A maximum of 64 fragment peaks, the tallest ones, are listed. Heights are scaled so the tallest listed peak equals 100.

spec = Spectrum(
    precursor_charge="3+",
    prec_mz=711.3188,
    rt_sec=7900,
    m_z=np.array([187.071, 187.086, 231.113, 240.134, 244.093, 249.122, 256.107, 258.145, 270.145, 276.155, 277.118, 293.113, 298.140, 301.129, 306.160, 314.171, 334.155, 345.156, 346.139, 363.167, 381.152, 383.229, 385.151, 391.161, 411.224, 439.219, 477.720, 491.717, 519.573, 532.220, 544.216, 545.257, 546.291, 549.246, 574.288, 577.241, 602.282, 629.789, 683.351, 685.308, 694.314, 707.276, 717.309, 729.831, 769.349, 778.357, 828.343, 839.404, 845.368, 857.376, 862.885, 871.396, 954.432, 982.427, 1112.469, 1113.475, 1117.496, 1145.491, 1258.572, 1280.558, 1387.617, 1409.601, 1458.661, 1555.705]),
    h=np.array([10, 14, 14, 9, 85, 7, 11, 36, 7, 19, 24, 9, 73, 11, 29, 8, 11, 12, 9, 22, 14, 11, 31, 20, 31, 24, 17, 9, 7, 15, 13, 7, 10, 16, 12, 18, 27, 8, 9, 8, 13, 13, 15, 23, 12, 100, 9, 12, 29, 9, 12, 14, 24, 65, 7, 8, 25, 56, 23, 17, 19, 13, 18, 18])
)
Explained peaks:
276.155,y2 +EK
439.219,y3 +Y
602.282,y4 +Y
717.309,y5 +D
845.368,y6 +Q
982.427,y7 +H
491.717,y7(2+)
1145.491,y8 +Y
1258.572,y9 +L
629.789,y9(2+)
1387.617,y10 +E
694.314,y10(2+)
1458.661,y11 +A
729.831,y11(2+)
1555.705,y12 +P
778.357,y12(2+)
871.396,y13(2+) +W
244.093,b3 +GGE
391.161,b4 +F
577.241,b5 +W
258.145,y2-H2O
828.343,y6-NH3
685.308,y10-H2O(2+)
769.349,y12-H2O(2+)
862.885,y13-NH3(2+)
363.167,a4
549.246,a5
187.071,int(GE)
249.122,int(EF-CO)
277.118,int(EF)
293.113,int(YE)
298.140,int(PAE)
301.129,int(YH)
306.160,int(FW-CO)
314.171,int(AEL)
334.155,int(FW)
381.152,int(HQD)
411.224,int(PAEL)
544.216,int(YHQD)
574.288,int(PAELY)
Candidate: GGEFWPAELYHQDYYEK
Estimated confidence: confident
Not ruled out: none
Modifications: none; Formula: C101H130N22O30; Calculated mass: 2130.9323 Da; Precursor mass error: +1.1 ppm; Matched intensity: 76%; From protein: Peptide methionine sulfoxide reductase MsrA (msrA, Q8KCX9); Protein positions: 254-270; Residues whose order the peaks leave open: G1-E3, E16-K17

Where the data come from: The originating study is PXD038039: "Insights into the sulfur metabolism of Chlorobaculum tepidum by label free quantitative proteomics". Species of origin: Chlorobaculum tepidum TLS. Experimental condition: material: whole cell lysate; time: 40 hours post incubation. For digestion, trypsin was used. The experiment used HCD for fragmentation.